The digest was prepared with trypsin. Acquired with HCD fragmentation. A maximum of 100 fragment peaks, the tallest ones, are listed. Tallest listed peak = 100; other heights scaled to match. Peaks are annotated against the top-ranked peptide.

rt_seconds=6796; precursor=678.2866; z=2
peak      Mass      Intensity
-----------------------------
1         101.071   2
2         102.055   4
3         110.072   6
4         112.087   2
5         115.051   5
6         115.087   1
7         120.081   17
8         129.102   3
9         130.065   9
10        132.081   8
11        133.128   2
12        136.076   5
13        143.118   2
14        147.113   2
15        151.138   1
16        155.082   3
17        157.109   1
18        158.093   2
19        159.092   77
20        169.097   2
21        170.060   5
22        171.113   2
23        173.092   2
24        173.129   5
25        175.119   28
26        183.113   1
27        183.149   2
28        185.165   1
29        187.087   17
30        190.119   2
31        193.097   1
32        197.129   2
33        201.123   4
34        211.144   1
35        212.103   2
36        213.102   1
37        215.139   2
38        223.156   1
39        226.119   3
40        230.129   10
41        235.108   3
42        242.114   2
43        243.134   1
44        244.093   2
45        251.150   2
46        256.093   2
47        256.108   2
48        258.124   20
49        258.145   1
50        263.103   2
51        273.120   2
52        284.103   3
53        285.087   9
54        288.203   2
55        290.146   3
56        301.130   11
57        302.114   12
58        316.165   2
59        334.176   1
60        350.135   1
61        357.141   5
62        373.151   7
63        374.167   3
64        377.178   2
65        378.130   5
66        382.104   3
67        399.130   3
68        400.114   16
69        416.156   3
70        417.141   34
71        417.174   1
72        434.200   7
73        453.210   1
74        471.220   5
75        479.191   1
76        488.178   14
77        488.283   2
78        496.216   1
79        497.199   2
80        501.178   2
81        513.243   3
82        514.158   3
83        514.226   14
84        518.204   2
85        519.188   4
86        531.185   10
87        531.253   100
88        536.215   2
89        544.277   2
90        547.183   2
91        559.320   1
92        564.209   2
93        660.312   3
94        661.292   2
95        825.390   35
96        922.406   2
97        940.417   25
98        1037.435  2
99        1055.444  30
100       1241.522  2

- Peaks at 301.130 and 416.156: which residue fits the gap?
  The gap comes to 115.026. The residue that fits is aspartate (D), residue mass 115.027.

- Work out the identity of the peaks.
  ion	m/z
imm. R-NH3	112.087
b1	115.051
imm. F	120.081
int PG	155.082
y1-H2O	157.109
y1-NH3	158.093
imm. W	159.092
y1	175.119
int DF-CO	235.108
int PGS	242.114
int DF	263.103
y2-NH3	273.120
y2	290.146
b2	301.130
int WD	302.114
int PGSD	357.141
y3	377.178
int DDF	378.130
b3	416.156
int WDD	417.141
y4-NH3	417.174
y4	434.200
y5-H2O	513.243
y5-NH3	514.226
b4	531.185
y5	531.253
int WDDF	564.209
y6-H2O	660.312
y6-NH3	661.292
y7	825.390
y8-H2O	922.406
y8	940.417
y9-H2O	1037.435
y9	1055.444
y10	1241.522

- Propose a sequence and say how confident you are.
  [Carbamyl]-AWDDFFPGSDR - 0.99

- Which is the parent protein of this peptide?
  PRA1 family protein 3 (ARL6IP5, O75915), residues 10 to 20.